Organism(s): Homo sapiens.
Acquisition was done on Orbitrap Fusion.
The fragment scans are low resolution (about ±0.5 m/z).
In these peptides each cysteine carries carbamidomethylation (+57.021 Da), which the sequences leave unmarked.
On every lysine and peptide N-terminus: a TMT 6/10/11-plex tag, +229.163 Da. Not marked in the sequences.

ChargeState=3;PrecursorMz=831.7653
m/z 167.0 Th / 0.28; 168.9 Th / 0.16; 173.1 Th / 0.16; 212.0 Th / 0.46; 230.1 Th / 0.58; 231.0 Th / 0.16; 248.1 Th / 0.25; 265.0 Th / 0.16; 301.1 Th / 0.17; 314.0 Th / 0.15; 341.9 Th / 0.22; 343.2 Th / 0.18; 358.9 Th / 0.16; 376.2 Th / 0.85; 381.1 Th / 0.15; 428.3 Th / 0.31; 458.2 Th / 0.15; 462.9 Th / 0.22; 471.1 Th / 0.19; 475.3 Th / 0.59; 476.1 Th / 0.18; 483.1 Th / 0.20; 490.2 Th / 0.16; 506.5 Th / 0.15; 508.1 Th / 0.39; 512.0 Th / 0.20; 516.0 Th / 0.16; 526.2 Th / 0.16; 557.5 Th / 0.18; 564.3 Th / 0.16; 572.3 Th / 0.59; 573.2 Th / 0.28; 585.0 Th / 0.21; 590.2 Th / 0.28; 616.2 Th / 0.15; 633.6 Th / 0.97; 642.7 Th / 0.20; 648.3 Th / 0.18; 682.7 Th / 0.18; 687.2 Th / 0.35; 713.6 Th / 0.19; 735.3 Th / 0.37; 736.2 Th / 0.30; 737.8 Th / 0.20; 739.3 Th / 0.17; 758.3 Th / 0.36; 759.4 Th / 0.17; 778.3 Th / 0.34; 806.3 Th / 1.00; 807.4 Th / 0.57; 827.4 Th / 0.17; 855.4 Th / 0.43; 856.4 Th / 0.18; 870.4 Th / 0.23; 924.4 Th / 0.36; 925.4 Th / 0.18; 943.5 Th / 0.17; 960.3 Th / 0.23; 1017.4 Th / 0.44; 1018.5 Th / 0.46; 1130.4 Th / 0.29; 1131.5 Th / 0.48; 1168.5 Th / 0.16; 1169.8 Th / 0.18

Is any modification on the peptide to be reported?
Yes, the following: phosphorylation on S14.

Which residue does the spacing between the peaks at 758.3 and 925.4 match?
Gap of 167.1 observed, consistent with residue mass 167.0 for serine (S) with phosphorylation.

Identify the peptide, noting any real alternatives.
AGVDYAPNLPPFPS[Phospho]PADVK, probability 99%

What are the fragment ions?
b1 (301.1), y1 (376.2), y2-NH3 (458.2), y2 (475.3), y2 M+1 (476.1), b4 (572.3), y3 (590.2), y9^2 or y10-H3PO4^2 (633.6), y10^2 (682.7), b5 (735.3), y11^2 (739.3), y5 (758.3), y5 M+1 (759.4), b6 (806.3), b6 M+1 (807.4), y6-H3PO4 (827.4), y7-H3PO4 (924.4), y6 (925.4), b16-H2O^2 (943.5), b8 (1017.4), b9 (1130.4), y9-H3PO4 (1168.5)

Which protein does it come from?
Tensin-3 (TNS3, Q68CZ2), residues 798 to 816.